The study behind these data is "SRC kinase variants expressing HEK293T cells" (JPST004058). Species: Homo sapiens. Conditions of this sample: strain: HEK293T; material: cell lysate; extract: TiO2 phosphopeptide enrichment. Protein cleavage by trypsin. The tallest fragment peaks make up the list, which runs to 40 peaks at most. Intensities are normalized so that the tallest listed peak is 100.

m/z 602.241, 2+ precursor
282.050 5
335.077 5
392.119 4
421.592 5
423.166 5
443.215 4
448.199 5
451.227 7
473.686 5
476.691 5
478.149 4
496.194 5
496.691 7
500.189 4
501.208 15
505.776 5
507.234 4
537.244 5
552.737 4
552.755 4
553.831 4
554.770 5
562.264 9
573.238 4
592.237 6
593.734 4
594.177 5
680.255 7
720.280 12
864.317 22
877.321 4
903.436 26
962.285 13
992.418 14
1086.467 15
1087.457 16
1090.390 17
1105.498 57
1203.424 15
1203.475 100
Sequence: IKS(+79.97)DDETC(+57.02)R
Probability: 0.75
Also possible: IKSDDET(+79.97)C(+57.02)R (0.10)
Too few site-determining ions to place the modification firmly.
Protein's organism: Homo sapiens; Neutral mass: 1202.467 Da
Fragment matches (first sequence): precursor 1203.475, y7-H3PO4 864.317, y8 1090.390, y8-H3PO4 992.418, y7 962.285, y5 680.255, precursor-NH3²⁺ 593.734